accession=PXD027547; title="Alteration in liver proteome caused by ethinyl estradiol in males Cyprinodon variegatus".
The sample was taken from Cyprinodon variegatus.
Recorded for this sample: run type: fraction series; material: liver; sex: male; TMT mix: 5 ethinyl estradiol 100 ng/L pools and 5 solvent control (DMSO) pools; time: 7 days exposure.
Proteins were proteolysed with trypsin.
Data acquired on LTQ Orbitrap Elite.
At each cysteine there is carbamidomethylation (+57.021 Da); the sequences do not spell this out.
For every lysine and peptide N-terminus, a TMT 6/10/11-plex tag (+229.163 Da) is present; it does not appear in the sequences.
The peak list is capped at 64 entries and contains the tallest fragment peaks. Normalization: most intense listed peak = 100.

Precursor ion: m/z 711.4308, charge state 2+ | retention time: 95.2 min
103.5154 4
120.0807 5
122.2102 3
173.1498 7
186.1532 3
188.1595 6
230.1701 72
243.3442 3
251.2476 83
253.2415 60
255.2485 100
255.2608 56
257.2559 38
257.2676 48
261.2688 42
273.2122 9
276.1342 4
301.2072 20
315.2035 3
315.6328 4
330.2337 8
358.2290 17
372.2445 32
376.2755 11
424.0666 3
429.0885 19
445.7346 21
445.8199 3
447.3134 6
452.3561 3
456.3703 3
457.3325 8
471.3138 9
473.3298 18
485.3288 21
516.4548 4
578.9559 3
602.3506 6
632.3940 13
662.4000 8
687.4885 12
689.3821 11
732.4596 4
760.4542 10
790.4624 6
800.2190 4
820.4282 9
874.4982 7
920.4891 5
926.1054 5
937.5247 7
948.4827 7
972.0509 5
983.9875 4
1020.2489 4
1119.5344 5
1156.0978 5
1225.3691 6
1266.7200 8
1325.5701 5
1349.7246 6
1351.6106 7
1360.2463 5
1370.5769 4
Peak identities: 376.2755 -> y(1) +K, 447.3134 -> y(2) +A, 662.4000 -> y(4) +NT, 790.4624 -> y(5) +Q, 937.5247 -> y(6) +F, 301.2072 -> b(1) +A, 372.2445 -> b(2) +A, 485.3288 -> b(3) +L, 632.3940 -> b(4) +F, 760.4542 -> b(5) +Q, 874.4982 -> b(6) +N, 273.2122 -> a(1), 457.3325 -> a(3), 732.4596 -> a(5), 120.0807 -> immonium F, 230.1701 -> whole tag
Matches: {"AALFQNTAK": "99%"}
Mods: only the fixed ones | Chemical formula: C59[13C]8H110N14[15N]2O17 | Explained intensity: 26% | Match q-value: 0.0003 | Organism: Cyprinodon variegatus | Order not fixed by the main ion series: none